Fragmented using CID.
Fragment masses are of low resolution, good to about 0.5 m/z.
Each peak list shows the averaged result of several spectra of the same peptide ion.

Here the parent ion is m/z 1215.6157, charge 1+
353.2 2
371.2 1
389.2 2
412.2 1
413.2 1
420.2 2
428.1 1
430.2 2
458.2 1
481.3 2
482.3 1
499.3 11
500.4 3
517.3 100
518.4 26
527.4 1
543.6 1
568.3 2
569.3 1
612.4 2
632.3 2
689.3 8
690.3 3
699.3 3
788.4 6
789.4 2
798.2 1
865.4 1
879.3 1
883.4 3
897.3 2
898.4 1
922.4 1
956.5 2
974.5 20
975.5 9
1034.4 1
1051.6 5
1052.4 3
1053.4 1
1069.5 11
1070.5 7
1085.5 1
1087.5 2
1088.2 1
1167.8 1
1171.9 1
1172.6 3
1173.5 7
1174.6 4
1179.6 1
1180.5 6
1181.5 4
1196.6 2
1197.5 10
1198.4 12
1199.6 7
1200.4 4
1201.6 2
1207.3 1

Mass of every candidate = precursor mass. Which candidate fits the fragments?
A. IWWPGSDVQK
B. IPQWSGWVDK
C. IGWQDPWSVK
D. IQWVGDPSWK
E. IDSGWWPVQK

Option: D; peptide: IQWVGDPSWK. Looking at matched b and y ions, we get 1 for A, 2 for B, 2 for C, 11 for D and 1 for E.

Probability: 0.99
Annotation:
y4: 517.3
y6: 689.3
y7: 788.4
y8: 974.5
b6: 699.3
b8: 883.4
b9: 1069.5
y4-H2O: 499.3
prec-H2O: 1197.5
y4-H2O M+1: 500.4
y4 M+1: 518.4
y6 M+1: 690.3
y7 M+1: 789.4
y8 M+1: 975.5
b9 M+1: 1070.5